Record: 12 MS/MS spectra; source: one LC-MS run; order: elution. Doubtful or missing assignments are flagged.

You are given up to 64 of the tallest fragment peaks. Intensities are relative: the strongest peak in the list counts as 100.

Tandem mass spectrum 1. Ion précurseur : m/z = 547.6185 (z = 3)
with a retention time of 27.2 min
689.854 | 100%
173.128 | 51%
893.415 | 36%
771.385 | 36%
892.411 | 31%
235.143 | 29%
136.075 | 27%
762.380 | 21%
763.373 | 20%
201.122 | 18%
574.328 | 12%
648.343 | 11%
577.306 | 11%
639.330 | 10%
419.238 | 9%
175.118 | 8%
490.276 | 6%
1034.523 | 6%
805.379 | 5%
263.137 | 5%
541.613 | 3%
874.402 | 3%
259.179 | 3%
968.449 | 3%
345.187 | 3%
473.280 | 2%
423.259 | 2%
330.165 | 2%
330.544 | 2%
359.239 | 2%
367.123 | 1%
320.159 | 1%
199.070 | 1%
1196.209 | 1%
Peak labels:
175.118  y_1
359.239  y_3
473.280  y_4
574.328  y_5
1034.523  y_9
639.330  y_11++
689.854  y_12++
771.385  y_13++
263.137  b_2
762.380  y_13-H2O++
235.143  a_2
541.613  p-H2O+++
345.187  int. TSR
136.075  immonium Y
Likeliest peptide: VYTSRPFTDTNALR
Posterior probability: 0.99
Close rivals: n/a
Error: +1.1 ppm
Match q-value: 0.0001
Neutral mass: 1639.834 Da
Probably mixed in: TVEDASAPFR, 2+, precursor 546.77. Ions: b_2 201.122, b_3 330.165, y_3 419.238, y_4 490.276, y_5 577.306, y_6 648.343, y_7 763.373, y_8 892.411

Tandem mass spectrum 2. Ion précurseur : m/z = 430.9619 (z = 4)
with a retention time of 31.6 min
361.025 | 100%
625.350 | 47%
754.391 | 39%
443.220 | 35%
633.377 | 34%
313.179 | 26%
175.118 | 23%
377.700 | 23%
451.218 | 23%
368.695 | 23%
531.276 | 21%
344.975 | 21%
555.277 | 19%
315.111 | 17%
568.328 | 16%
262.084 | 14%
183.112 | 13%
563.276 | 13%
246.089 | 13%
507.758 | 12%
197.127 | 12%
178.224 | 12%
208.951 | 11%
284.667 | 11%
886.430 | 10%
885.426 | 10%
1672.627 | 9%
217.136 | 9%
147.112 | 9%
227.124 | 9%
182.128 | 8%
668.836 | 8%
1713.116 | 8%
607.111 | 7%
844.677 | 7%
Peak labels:
175.118  y_1
568.328  y_4
284.667  y_4++
625.350  y_5
313.179  y_5++
754.391  y_6
377.700  y_6++
451.218  y_7++
507.758  y_8++
246.089  b_2
368.695  y_6-H2O++
563.276  y_9-NH3++
315.111  b_3-H2O
Likeliest peptide: MNSVFQIM(ox)EGHQKR
Posterior probability: 0.85
Close rivals: M(ox)NSVFQIMEGHQKR 0.10
Error: -0.0 ppm
Neutral mass: 1719.818 Da

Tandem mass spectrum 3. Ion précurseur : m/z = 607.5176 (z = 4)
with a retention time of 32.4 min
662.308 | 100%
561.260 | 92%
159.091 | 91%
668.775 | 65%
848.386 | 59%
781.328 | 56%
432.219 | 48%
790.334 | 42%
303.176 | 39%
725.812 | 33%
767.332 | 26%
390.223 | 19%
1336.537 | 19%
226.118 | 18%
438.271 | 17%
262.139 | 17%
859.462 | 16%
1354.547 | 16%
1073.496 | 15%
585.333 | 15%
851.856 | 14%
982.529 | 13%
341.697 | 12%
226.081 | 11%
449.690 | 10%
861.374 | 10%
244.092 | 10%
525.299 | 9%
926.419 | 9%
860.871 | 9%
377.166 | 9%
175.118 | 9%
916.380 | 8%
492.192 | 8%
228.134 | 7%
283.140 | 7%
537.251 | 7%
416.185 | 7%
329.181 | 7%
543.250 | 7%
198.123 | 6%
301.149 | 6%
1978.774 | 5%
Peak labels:
175.118  y_1
303.176  y_2
432.219  y_3
561.260  y_4
662.308  y_5
848.386  y_6
1073.496  y_8
537.251  y_8++
244.092  b_2
1354.547  b_10
790.334  b_12++
543.250  y_4-H2O
416.185  y_6-NH3++
226.081  b_2-H2O
1336.537  b_10-H2O
668.775  b_10-H2O++
781.328  b_12-H2O++
198.123  int. PQ-CO
226.118  int. PQ
159.091  immonium W
Likeliest peptide: ENWNESHRWDPQWTEEQR
Posterior probability: 0.90
Close rivals: n/a
Error: -0.5 ppm
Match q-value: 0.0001
Neutral mass: 2426.041 Da

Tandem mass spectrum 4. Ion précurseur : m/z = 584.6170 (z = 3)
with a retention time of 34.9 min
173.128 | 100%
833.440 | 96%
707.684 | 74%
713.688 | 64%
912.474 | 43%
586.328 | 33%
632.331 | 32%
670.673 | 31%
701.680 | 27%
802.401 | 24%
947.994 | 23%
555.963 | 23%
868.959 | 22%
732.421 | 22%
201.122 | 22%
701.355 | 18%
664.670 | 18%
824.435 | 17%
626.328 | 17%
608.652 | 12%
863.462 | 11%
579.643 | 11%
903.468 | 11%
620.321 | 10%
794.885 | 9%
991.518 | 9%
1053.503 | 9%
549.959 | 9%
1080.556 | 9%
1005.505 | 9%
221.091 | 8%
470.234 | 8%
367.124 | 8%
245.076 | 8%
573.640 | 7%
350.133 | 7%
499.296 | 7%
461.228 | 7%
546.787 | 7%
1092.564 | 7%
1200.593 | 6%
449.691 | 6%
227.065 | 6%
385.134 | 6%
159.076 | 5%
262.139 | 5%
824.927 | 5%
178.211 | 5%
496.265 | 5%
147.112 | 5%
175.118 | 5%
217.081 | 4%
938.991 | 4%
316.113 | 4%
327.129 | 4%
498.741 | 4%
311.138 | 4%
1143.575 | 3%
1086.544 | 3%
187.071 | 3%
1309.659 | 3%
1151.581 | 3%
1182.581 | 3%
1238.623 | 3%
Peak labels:
147.112  y_1
732.421  y_7
863.462  y_8
991.518  y_10
496.265  y_10++
1092.564  y_11
546.787  y_11++
620.321  y_12++
794.885  y_15++
221.091  b_2
350.133  b_3
Likeliest peptide: YGEYFTGAMGAESIKK
Posterior probability: 0.90
Close rivals: n/a
Error: +3.2 ppm
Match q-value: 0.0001
Neutral mass: 1750.829 Da
Probably mixed in: TVEDASAPFRIVGGHTDSPNLR, 4+, precursor 585.55. Ions: y_1 175.118, b_2 201.122, y_4 499.296, y_5 586.328, y_6 701.355, y_7 802.401, y_10 1053.503

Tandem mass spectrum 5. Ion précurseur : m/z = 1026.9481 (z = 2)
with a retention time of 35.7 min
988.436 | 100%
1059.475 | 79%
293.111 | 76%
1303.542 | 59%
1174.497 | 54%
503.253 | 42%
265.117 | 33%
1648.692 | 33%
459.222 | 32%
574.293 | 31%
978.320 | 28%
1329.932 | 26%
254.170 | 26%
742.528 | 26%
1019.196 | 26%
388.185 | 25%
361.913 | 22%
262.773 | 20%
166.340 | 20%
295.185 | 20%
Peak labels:
503.253  y_4
574.293  y_5
988.436  y_9
1059.475  y_10
1174.497  y_11
1303.542  y_12
293.111  b_2
388.185  b_3-H2O
459.222  b_4-H2O
265.117  a_2
Likeliest peptide: EYIAC(cam)LEDAGNDQAAQER
Posterior probability: 0.90
Close rivals: n/a
Error: -1.9 ppm
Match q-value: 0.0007
Neutral mass: 2051.882 Da

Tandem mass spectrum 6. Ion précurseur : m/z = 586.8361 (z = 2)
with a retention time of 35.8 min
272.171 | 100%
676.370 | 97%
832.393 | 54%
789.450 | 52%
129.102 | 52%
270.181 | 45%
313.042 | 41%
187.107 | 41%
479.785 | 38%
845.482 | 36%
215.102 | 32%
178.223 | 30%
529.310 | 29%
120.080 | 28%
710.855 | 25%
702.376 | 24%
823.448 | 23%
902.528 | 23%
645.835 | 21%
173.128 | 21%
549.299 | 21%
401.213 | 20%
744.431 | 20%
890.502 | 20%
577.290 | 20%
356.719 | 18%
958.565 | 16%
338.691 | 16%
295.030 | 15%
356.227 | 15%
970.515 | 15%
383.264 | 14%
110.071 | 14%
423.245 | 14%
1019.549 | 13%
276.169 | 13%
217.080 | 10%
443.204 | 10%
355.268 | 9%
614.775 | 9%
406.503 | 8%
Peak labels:
744.431  y_6
845.482  y_7
423.245  y_7++
958.565  y_8
479.785  y_8++
215.102  b_2
187.107  a_2
Likeliest peptide: DVLTDLNKVR
Posterior probability: 0.90
Close rivals: n/a
Error: +1.3 ppm
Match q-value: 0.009
Neutral mass: 1171.658 Da
Probably mixed in: LGGKIDGVETIFKEPR, 3+, precursor 587.00. Ions: y_2 272.171, b_4 356.227, y_3 401.213, y_4 529.310, y_7 890.502, b_10 970.515, y_8 1019.549

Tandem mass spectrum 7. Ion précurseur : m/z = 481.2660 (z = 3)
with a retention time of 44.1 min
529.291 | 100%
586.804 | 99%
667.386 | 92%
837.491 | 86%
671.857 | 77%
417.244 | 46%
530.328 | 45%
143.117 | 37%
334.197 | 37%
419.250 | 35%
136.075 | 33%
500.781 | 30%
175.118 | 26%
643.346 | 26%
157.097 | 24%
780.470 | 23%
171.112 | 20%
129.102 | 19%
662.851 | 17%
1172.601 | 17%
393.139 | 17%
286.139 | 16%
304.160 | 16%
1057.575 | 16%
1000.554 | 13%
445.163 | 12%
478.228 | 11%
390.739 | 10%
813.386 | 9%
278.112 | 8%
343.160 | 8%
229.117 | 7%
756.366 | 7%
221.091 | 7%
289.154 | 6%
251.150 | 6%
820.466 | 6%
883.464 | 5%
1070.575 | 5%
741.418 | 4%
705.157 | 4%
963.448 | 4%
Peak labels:
175.118  y_1
304.160  y_2
417.244  y_3
530.328  y_4
667.386  y_5
334.197  y_5++
780.470  y_6
390.739  y_6++
837.491  y_7
419.250  y_7++
1000.554  y_8
500.781  y_8++
1057.575  y_9
529.291  y_9++
1172.601  y_10
586.804  y_10++
643.346  y_11++
671.857  y_12++
157.097  b_2
820.466  y_7-NH3
662.851  y_12-H2O++
129.102  a_2
143.117  int. GL-CO
171.112  int. GL
221.091  int. GY
229.117  int. LD
251.150  int. LH
278.112  int. GYG
286.139  int. GLD
343.160  int. GLDG
393.139  int. DGYG
136.075  immonium Y
Likeliest peptide: VGLDGYGLHIIER
Posterior probability: 0.99
Close rivals: n/a
Error: +2.5 ppm
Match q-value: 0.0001
Neutral mass: 1440.776 Da

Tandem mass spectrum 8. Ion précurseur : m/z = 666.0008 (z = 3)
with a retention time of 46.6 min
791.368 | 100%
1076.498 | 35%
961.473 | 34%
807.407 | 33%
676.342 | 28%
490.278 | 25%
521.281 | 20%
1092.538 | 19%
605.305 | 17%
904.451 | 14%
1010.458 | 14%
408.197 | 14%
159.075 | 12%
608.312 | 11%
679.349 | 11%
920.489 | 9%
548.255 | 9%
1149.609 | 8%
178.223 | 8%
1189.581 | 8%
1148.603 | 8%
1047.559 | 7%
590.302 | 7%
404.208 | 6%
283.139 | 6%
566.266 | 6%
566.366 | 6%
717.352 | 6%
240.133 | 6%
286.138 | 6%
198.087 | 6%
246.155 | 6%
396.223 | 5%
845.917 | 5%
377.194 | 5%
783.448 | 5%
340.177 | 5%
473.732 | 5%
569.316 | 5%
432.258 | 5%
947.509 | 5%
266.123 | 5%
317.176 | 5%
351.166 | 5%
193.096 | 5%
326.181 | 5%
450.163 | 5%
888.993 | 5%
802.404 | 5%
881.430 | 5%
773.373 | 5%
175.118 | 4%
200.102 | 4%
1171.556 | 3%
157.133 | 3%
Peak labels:
175.118  y_1
246.155  y_2
377.194  y_3
490.278  y_4
605.305  y_5
676.342  y_6
791.368  y_7
904.451  y_8
961.473  y_9
1076.498  y_10
1189.581  y_11
266.123  b_3
408.197  b_5
521.281  b_6
608.312  b_7
679.349  b_8
340.177  b_8++
807.407  b_9
404.208  b_9++
920.489  b_10
1092.538  b_12
590.302  b_7-H2O
159.075  int. SA
200.102  int. AQ
286.138  int. LDG
Likeliest peptide: GAHAAISAQLDGIDADLMAR
Posterior probability: 0.99
Close rivals: n/a
Error: -1.9 ppm
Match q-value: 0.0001
Neutral mass: 1994.981 Da

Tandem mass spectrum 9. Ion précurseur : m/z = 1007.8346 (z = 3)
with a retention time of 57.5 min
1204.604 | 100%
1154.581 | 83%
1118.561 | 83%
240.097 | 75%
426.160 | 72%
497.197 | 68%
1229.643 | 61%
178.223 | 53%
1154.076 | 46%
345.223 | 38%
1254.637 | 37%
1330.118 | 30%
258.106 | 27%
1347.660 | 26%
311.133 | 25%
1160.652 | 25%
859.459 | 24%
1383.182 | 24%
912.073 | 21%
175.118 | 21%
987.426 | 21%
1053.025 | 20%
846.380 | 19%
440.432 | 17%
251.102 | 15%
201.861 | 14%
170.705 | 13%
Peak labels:
175.118  y_1
345.223  y_3
859.459  y_8
1229.643  y_12
1118.561  y_23++
1154.076  y_24++
1204.604  y_25++
258.106  b_2
1053.025  y_21-NH3++
240.097  b_2-H2O
311.133  b_3-H2O
426.160  b_4-H2O
497.197  b_5-H2O
1330.118  b_28-H2O++
1154.581  y_24++ isotope
Likeliest peptide: EQADAVTAGGQVAESAGHIGELAGQITDAVR
Posterior probability: 0.90
Close rivals: n/a
Error: +0.7 ppm
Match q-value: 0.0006
Neutral mass: 3020.482 Da

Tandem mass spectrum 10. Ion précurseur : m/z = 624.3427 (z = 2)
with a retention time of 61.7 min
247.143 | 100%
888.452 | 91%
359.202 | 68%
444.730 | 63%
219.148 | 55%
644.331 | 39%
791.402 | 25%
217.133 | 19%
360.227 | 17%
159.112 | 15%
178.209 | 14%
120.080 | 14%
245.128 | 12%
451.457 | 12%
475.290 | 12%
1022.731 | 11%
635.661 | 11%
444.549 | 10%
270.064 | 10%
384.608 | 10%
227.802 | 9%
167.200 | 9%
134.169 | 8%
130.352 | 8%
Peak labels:
359.202  y_3
644.331  y_6
791.402  y_7
888.452  y_8
444.730  y_8++
247.143  b_2
360.227  b_3
219.148  a_2
217.133  int. PF-CO
245.128  int. PF
120.080  immonium F
Likeliest peptide: VFLPFGLDPSR
Posterior probability: 0.99
Close rivals: n/a
Error: -0.1 ppm
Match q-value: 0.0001
Neutral mass: 1246.671 Da

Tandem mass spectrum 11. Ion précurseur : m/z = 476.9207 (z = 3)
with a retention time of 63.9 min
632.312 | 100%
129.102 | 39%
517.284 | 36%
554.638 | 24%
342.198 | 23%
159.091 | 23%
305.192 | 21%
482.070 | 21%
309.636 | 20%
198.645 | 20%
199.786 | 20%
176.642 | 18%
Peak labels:
517.284  y_4
632.312  y_5
342.198  b_3
159.091  immonium W
Likeliest peptide: LDILNEVDGVWR
Posterior probability: 0.90
Close rivals: n/a
Error: -0.4 ppm
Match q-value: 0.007
Neutral mass: 1427.740 Da

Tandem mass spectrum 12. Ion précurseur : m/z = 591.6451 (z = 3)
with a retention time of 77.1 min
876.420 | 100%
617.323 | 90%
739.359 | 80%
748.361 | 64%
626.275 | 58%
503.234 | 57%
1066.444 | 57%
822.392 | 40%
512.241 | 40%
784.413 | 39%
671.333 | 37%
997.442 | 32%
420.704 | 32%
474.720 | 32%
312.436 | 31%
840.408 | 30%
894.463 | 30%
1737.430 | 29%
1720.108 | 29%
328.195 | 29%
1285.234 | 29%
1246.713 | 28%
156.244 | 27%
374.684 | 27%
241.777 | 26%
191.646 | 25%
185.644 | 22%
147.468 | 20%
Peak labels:
617.323  y_5
748.361  y_6
374.684  y_6++
876.420  y_8
784.413  b_9
Likeliest peptide: ISAGLAAEALGAMEEALR
Posterior probability: 0.60
Close rivals: anything else 0.40
Neutral mass: 1771.913 Da

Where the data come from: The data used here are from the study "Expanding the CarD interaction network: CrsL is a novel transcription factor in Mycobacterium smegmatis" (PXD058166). Species: Mycolicibacterium smegmatis. Sample details: material: cells; genotype: ApeB-FLAG; treatment: anhydrotetracycline induction; dose: 10 ng/mL anhydrotetracycline; time: stationary phase (24 h); medium: Middlebrook 7H9 with 0.2% glycerol and 0.05% Tween 80; extract: anti-FLAG immunoprecipitation eluate. Proteins were cut into peptides with trypsin. Acquired on Orbitrap Fusion Lumos with HCD.